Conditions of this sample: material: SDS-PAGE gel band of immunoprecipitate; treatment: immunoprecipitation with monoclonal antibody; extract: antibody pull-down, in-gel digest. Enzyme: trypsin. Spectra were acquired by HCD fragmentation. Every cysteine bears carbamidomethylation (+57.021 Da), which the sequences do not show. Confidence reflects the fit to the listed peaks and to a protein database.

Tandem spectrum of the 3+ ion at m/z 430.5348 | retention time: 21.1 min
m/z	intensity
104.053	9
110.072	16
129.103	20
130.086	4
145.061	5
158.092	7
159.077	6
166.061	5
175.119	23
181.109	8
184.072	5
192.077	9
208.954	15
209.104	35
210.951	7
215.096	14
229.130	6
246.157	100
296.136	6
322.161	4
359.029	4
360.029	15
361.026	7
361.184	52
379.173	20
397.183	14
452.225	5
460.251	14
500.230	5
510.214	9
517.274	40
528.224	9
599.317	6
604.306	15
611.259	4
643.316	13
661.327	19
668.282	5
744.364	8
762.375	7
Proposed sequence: AHSTMTGSGVDAR
Reliability: 99%
Lower-ranked matches: none
Modified residues: none
Formula: C50H84N18O20S
Theoretical neutral mass: 1288.5830 Da
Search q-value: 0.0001
Protein match: Autophagy-related protein 9A (ATG9A, Q7Z3C6)
Residues: 668-680
Measured neutral mass: 1288.583 Da
Explained peaks:
  104.053 imm M
  110.072 imm H
  145.061 int GS
  158.092 y1-NH3+
  159.077 int TG
  175.119 y1+
  181.109 a2+
  209.104 b2+
  229.130 y2-NH3+
  246.157 y2+
  296.136 b3+
  322.161 y7-H2O++
  361.184 y3+
  379.173 b4-H2O+
  397.183 b4+
  460.251 y4+
  500.230 a5+
  510.214 b5-H2O+
  517.274 y5+
  528.224 b5+
  604.306 y6+
  611.259 b6-H2O+
  643.316 y7-H2O+
  661.327 y7+
  668.282 b7-H2O+
  744.364 y8-H2O+
  762.375 y8+